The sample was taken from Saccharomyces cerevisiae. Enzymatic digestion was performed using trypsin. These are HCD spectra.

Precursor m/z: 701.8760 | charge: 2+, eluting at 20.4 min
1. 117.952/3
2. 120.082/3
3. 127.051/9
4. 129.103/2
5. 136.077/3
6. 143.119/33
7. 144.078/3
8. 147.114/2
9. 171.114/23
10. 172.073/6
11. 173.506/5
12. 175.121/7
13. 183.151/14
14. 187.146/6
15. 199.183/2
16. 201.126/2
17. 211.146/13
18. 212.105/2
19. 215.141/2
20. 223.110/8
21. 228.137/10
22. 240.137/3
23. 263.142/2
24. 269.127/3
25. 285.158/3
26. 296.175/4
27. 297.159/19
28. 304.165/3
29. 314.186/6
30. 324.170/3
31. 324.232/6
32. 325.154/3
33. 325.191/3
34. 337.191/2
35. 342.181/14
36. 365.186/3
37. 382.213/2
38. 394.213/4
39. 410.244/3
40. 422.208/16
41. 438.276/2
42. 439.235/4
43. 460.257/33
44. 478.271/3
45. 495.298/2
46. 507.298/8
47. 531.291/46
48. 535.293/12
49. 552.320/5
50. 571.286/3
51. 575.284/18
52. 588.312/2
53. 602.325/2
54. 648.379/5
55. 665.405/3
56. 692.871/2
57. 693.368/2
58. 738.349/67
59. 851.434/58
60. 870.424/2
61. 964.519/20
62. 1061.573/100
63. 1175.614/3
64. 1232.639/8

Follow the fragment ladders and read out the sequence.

A precursor at m/z 701.8760 with charge 2+ means a neutral mass of 1401.737 Da.

From the C-terminus, the y series, with water plus one proton (19.018) as its origin:
y1 175.121: +156.103 = R
y2 304.165: +129.044 = E
y(n) 460.257: +156.092 = possibly R, or G + V
y(n) 575.284: +115.027 = D
y(n) 738.349: +163.065 = Y
y(n) 851.434: +113.085 = L/I
y(n) 964.519: +113.085 = L/I
y(n) 1061.573: +97.054 = P
y(n) 1175.614: +114.041 = N
y(n) 1232.639: +57.025 = G
Last y -> MH+ (whole peptide): 170.11 = possibly A + V, or G + L/I

b series, read from the N-terminus, starting from a proton (1.007):
b2 171.114: +170.107 = possibly A + V, or G + L/I
b3 228.137: +57.023 = G
b4 342.181: +114.044 = N
b5 439.235: +97.054 = P
b6 552.320: +113.085 = L/I
b7 665.405: +113.085 = L/I

That gives [170.107 Da]GNPLLYD[156.092 Da]ER; these steps do not settle the rest. L is written for L/I.

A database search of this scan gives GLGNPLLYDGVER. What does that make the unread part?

GL weighs 170.106, for the gap of 170.107.
GV weighs 156.090, for the gap of 156.092.
Peptide mass: 1401.725 Da (calculated).

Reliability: 99%
Marked peaks: 136.077 -> imm(Y), 143.119 -> a2, 144.078 -> internal GN-CO, 171.114 -> b2, 172.073 -> internal GN, 175.121 -> y1, 183.151 -> internal PL-CO, 211.146 -> internal PL, 212.105 -> internal NP, 228.137 -> b3, 269.127 -> internal GNP, 285.158 -> internal LGN, 304.165 -> y2, 314.186 -> a4, 324.170 -> b4-H2O, 324.232 -> internal PLL, 325.154 -> b4-NH3, 325.191 -> internal NPL, 342.181 -> b4, 382.213 -> internal LGNP, 422.208 -> b5-NH3, 438.276 -> internal NPLL, 439.235 -> b5, 460.257 -> y4, 531.291 -> y9++, 535.293 -> b6-NH3, 552.320 -> b6, 575.284 -> y5, 588.312 -> y10++, 602.325 -> internal PLLYD, 648.379 -> b7-NH3, 665.405 -> b7, 692.871 -> parent-H2O++, 693.368 -> parent-NH3++, 738.349 -> y6, 851.434 -> y7, 964.519 -> y8, 1061.573 -> y9, 1175.614 -> y10, 1232.639 -> y11